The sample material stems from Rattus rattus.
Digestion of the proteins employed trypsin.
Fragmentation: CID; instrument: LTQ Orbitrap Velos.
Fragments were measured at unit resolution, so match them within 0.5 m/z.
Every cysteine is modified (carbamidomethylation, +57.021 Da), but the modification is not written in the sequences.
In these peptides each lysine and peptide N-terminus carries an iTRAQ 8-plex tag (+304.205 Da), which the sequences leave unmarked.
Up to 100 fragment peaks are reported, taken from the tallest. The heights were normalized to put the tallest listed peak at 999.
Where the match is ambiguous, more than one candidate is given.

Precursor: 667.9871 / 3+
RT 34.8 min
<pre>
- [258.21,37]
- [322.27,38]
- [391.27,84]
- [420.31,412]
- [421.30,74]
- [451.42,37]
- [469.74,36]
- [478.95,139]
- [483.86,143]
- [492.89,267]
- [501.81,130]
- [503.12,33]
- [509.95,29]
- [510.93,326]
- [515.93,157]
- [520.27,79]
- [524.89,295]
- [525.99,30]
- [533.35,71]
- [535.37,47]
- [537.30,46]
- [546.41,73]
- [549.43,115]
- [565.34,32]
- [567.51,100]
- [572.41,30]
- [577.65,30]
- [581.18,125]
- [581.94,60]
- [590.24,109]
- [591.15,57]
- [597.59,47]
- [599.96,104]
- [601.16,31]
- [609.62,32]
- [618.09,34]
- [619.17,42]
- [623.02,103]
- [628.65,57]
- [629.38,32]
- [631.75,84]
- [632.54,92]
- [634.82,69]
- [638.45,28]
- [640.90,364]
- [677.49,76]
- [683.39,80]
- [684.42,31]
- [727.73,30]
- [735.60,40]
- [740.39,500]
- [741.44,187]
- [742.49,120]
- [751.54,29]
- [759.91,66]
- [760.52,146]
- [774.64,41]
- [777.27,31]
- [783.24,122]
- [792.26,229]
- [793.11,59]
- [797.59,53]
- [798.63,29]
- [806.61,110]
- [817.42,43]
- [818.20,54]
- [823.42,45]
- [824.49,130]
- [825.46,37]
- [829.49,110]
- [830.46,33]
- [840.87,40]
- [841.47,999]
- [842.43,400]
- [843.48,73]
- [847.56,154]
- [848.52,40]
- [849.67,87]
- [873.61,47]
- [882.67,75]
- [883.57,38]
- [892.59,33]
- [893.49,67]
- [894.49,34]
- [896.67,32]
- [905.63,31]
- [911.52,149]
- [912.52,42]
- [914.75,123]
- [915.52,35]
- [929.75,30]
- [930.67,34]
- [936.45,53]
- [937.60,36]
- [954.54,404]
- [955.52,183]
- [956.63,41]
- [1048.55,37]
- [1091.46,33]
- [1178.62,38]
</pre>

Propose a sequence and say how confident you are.
#1 DLGSM[Oxidation]SHLTGYETDR, probability 0.99

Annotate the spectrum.
391.27 [y3]; 420.31 [b1]; 515.93 [b7-H2O(2+)]; 520.27 [y4]; 524.89 [b7(2+)]; 533.35 [b2]; 546.41 [y9(2+)]; 590.24 [y10(2+) or b3]; 623.02 [b9-H2O(2+)]; 631.75 [b9(2+)]; 677.49 [b4]; 683.39 [y5]; 684.42 [y5 13C]; 740.39 [y6]; 741.44 [y6 13C]; 792.26 [y14(2+)]; 806.61 [b12(2+)]; 824.49 [b5]; 825.46 [b5 13C]; 841.47 [y7]; 842.43 [y7 13C]; 893.49 [b6-H2O]; 894.49 [b6-H2O 13C]; 911.52 [b6]; 912.52 [b6 13C]; 914.75 [b14(2+)]; 954.54 [y8]; 955.52 [y8 13C]; 1048.55 [b7]; 1178.62 [y10]

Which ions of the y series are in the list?
y3, y4, y5, y6, y7, y8, y9, y10 and y14.

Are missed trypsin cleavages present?
Count: 0.